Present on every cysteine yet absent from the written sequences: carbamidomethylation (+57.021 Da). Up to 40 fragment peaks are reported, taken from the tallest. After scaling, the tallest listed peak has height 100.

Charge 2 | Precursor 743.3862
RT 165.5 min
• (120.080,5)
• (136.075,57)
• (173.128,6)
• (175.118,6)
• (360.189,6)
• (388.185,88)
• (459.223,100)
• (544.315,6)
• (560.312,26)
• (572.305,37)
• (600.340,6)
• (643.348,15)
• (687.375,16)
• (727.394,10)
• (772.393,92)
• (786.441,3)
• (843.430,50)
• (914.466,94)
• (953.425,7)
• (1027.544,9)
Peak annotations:
- 175.12: y1 +R
- 560.31: y5
- 772.39: y7 +PD
- 843.43: y8 +A
- 914.47: y9 +A
- 1027.54: y10 +I
- 388.19: b3 +(-17.03)-QLY
- 459.22: b4 +A
- 572.31: b5 +I
- 643.35: b6 +A
- 360.19: a3
- 544.32: a5
- 136.08: immonium Y
Assignment: (-17.03)-QLYAIAAPDASVQR - 0.99
Molecular formula: C66H104N18O21
Bond coverage: 7 of 13
From protein: Spermidine/putrescine ABC transporter-periplasmic subunit (spuD, Q88CJ9)
Position in protein: 339-352
Organism: Pseudomonas putida

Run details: Sample organism: Pseudomonas putida KT2440. Conditions of this sample: strain: PaW85 (KT2440 isogenic); material: whole cells; genotype: rluA deletion; medium: M9 glucose + casamino acids; time: mid-log phase. The sample was digested using trypsin. Spectra were acquired on LTQ Orbitrap XL.